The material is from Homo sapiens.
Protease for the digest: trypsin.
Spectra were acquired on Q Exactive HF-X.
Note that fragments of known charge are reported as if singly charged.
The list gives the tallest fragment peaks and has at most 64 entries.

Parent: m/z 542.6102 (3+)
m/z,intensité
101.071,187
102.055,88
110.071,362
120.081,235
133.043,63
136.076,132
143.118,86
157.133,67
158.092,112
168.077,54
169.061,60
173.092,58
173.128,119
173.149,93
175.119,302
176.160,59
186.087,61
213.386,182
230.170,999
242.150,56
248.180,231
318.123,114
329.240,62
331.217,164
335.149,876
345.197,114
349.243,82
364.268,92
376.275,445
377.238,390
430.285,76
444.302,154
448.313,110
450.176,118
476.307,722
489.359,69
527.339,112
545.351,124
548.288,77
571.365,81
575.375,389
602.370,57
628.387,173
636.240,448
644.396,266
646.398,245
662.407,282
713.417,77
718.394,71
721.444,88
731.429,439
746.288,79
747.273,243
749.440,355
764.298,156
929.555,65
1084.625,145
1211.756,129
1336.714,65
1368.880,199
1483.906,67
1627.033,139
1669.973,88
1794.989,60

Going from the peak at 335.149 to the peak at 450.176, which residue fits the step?
Between the peaks lies a gap of 115.027, matching aspartate (D), for which the residue mass is 115.027.

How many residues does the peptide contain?
A total of 12 residues.

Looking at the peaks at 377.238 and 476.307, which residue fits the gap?
With a residue mass of 99.068, valine (V) matches the gap of 99.069.

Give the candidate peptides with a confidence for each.
[TMT6plex]-FVVSSLQGEDC[Carbamidomethyl]R, probability 0.99

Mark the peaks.
101.071,immonium Q
102.055,immonium E
120.081,immonium F
133.043,immonium C(cam)
158.092,y1-NH3
168.077,y2^2
175.119,y1
186.087,int QG
230.170,intact tag
242.150,int LQ
318.123,y2-NH3
335.149,y2
349.243,a1
377.238,b1
448.313,a2
450.176,y3
476.307,b2
575.375,b3
636.240,y5
644.396,b4-H2O
662.407,b4
721.444,a5
731.429,b5-H2O
746.288,y6-H2O
747.273,y6-NH3
749.440,b5
764.298,y6

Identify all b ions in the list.
b1, b2, b3, b4 and b5.

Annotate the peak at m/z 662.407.
m/z 662.407 is labelled b4, which refers to the first 4 residues (FVVS), charge 1+.

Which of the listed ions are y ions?
y1, y2, y3, y5 and y6.

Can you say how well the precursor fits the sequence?
The error is +0.4 ppm relative to the theoretical m/z of 542.6100.